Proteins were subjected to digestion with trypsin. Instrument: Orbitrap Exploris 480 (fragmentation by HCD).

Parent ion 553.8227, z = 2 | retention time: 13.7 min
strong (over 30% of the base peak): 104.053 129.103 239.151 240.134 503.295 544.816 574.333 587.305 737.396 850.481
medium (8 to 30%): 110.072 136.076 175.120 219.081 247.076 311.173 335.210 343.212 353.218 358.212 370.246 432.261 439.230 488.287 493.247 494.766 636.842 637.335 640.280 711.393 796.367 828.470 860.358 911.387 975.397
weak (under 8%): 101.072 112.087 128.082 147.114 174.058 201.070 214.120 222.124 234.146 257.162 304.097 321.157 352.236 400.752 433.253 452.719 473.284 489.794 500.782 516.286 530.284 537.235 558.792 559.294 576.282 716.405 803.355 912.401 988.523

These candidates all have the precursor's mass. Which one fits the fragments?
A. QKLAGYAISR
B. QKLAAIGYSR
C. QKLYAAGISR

Option C, QKLYAAGISR.

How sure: very strong
Peak annotations: 101.072: a1 | 112.087: imm R-17 | 136.076: imm Y | 175.120: y1 | 239.151: b2-18 | 240.134: b2-17 | 257.162: b2 | 352.236: b3-18 | 353.218: b3-17 | 358.212: y3-17 | 370.246: b3 | 432.261: y4 | 489.794: y9(2+) | 503.295: y5 | 516.286: b4-17 | 544.816: p-18(2+) | 574.333: y6 | 737.396: y7 | 828.470: b8-17 | 850.481: y8
Another precursor seems to contribute: MDGYM(+15.99)MQSK/2 at m/z 553.72, with 147.114: y1 | 234.146: y2 | 247.076: b2 | 304.097: b3 | 493.247: y4 | 640.280: y5 | 975.397: y8